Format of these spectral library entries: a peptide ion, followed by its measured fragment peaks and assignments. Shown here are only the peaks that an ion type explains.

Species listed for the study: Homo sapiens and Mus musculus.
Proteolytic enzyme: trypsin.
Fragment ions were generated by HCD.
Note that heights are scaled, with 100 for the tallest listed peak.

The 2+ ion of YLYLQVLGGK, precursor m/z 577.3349
* m/z 129.102 (I 20) = y1-H2O
* m/z 130.086 (I 4) = y1-NH3
* m/z 136.076 (I 100) = imm Y
* m/z 147.113 (I 7) = y1
* m/z 185.165 (I 11) = VL-CO internal
* m/z 187.107 (I 4) = y2-NH3
* m/z 204.134 (I 3) = y2
* m/z 213.159 (I 3) = VL internal
* m/z 228.134 (I 2) = QV internal
* m/z 242.151 (I 4) = LQ internal
* m/z 243.146 (I 3) = y3-H2O
* m/z 249.160 (I 60) = a2
* m/z 261.156 (I 10) = y3
* m/z 277.155 (I 23) = b2
* m/z 341.219 (I 4) = LQV internal
* m/z 374.240 (I 13) = y4
* m/z 405.212 (I 9) = YLQ internal
* m/z 440.217 (I 4) = b3
* m/z 473.308 (I 8) = y5
* m/z 504.282 (I 5) = YLQV internal
* m/z 584.341 (I 6) = y6-NH3
* m/z 601.367 (I 10) = y6
* m/z 714.455 (I 18) = y7
* m/z 877.518 (I 43) = y8
* m/z 990.603 (I 7) = y9
ID confidence: 0.99

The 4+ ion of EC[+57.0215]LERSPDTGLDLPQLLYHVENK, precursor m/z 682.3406
* m/z 110.071 (I 23) = imm H
* m/z 129.102 (I 33) = y1-H2O
* m/z 130.085 (I 10) = y1-NH3
* m/z 136.076 (I 81) = imm Y
* m/z 143.118 (I 14) = GL-CO internal
* m/z 147.113 (I 25) = y1
* m/z 171.113 (I 17) = GL internal
* m/z 201.123 (I 24) = LD-CO internal
* m/z 215.139 (I 14) = LE-CO internal
* m/z 226.118 (I 38) = PQ internal
* m/z 229.118 (I 12) = LD internal
* m/z 243.133 (I 10) = LE internal
* m/z 261.156 (I 18) = y2
* m/z 272.069 (I 27) = b2-H2O
* m/z 286.140 (I 16) = GLD internal
* m/z 290.080 (I 17) = b2
* m/z 339.203 (I 15) = LPQ internal
* m/z 385.154 (I 10) = b3-H2O
* m/z 414.225 (I 13) = y10+++
* m/z 489.269 (I 11) = y4
* m/z 620.838 (I 100) = y10++
* m/z 626.326 (I 20) = y5
* m/z 670.295 (I 12) = b5-H2O
* m/z 677.386 (I 16) = y11++
* m/z 734.892 (I 19) = y12++
* m/z 757.333 (I 22) = b6-H2O
* m/z 789.389 (I 34) = y6
* m/z 902.467 (I 34) = y7
* m/z 1015.558 (I 35) = y8
* m/z 1127.474 (I 26) = b10-H2O
* m/z 1143.618 (I 11) = y9
* m/z 1240.667 (I 47) = y10
* m/z 1355.587 (I 14) = b12-H2O
ID confidence: 0.99

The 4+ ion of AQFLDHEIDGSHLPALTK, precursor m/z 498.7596
* m/z 110.071 (I 100) = imm H
* m/z 120.081 (I 50) = imm F
* m/z 129.102 (I 38) = y1-H2O
* m/z 130.086 (I 35) = y1-NH3
* m/z 147.113 (I 52) = y1
* m/z 183.076 (I 36) = b2-NH3
* m/z 200.103 (I 43) = b2
* m/z 248.161 (I 24) = y2
* m/z 282.180 (I 13) = LPA internal
* m/z 382.136 (I 19) = DHE internal
* m/z 473.251 (I 9) = y13+++
* m/z 495.219 (I 14) = LDHE internal
* m/z 529.335 (I 74) = y5
* m/z 549.293 (I 11) = y15+++
* m/z 598.310 (I 22) = y16+++
* m/z 640.851 (I 27) = y12++
* m/z 642.418 (I 18) = y6
* m/z 709.379 (I 10) = y13++
* m/z 758.383 (I 12) = y14-NH3++
* m/z 766.888 (I 13) = y14++
ID confidence: 0.99

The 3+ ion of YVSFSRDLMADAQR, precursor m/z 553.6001
* m/z 120.081 (I 8) = imm F
* m/z 136.075 (I 64) = imm Y
* m/z 175.119 (I 10) = y1
* m/z 235.144 (I 40) = a2
* m/z 263.139 (I 7) = b2
* m/z 374.213 (I 13) = y3
* m/z 489.239 (I 3) = y4
* m/z 560.282 (I 5) = y5
* m/z 581.783 (I 4) = y10++
* m/z 655.320 (I 8) = y11++
* m/z 689.832 (I 3) = y12-H2O++
* m/z 690.335 (I 4) = y12-H2O++ 13C
* m/z 691.315 (I 4) = y6
* m/z 698.835 (I 100) = y12++
* m/z 748.369 (I 16) = y13++
ID confidence: 0.99